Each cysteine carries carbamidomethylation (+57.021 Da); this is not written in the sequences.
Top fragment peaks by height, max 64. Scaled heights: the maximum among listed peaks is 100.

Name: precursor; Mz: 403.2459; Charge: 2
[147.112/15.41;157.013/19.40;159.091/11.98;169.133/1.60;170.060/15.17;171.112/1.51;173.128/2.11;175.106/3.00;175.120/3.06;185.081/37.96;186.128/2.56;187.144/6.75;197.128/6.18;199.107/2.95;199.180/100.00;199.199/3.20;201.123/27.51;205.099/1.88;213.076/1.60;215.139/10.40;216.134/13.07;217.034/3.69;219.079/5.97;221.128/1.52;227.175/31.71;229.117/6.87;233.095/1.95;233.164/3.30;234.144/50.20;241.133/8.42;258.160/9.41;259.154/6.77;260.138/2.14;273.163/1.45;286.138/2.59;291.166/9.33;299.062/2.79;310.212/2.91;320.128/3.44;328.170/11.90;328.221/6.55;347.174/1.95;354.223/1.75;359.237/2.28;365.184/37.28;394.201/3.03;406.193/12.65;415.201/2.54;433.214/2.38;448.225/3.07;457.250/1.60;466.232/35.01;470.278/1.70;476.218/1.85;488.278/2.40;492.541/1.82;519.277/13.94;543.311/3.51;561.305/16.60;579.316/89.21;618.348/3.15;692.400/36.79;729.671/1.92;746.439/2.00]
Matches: {"LLLTMSK": "high, 99%"}
Precursor error: -0.8 ppm
Bond coverage: 6 of 6
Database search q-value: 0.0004
Species: Bdellovibrio bacteriovorus
Measured neutral mass: 804.477 Da
Residues whose order the peaks leave open: none
Matched peaks: y1 = 147.112, int(LT-CO) = 187.144, int(LT-H2O) = 197.128, a2 = 199.180, int(TM-CO) = 205.099, int(LT) = 215.139, y2-H2O = 216.134, int(MS) = 219.079, b2 = 227.175, int(TM) = 233.095, y2 = 234.144, int(LLT-H2O) = 310.212, int(TMS) = 320.128, int(LLT) = 328.221, y3-H2O = 347.174, y3 = 365.184, int(LTMS) = 433.214, y4-H2O = 448.225, y4 = 466.232, y5-H2O = 561.305, y5 = 579.316, y6 = 692.400

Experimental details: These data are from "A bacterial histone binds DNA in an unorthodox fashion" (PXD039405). Sample details: organism: Bdellovibrio bacteriovorus; material: cells; extract: whole cell extract; method: Q Exactive, HCD, 120 min gradient. Protease for the digest: trypsin. How were the ions fragmented? By HCD.